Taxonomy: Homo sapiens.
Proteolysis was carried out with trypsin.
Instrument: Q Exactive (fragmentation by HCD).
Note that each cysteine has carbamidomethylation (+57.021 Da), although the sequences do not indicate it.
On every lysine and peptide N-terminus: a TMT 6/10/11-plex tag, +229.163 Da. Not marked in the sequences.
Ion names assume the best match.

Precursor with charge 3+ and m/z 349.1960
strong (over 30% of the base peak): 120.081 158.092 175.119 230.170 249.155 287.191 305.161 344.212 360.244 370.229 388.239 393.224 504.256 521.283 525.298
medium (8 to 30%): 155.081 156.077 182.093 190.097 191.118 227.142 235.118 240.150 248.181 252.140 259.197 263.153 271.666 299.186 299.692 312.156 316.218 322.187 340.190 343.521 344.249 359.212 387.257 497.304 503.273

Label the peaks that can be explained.
Imm-F at 120.081, y1-NH3 at 158.092, y1 at 175.119, tag ion at 230.170, a1 at 259.197, b3++ at 263.153, b1 at 287.191, y2-NH3 at 305.161, y2 at 322.187, parent-NH3+++ at 343.521, a2 at 360.244, b2-H2O at 370.229, b2 at 388.239, y3 at 393.224, a3 at 497.304, y4-H2O at 503.273, y4-NH3 at 504.256, y4 at 521.283, b3 at 525.298

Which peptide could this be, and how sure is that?
GTHQAFR
Probability correct: 0.99
Other possibilities: n/a

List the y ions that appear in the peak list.
y1, y2, y3 and y4.

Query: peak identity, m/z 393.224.
The peak at m/z 393.224 belongs to y3, i.e. the last 3 residues (AFR), charge 1+.

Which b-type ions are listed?
b1, b2 and b3.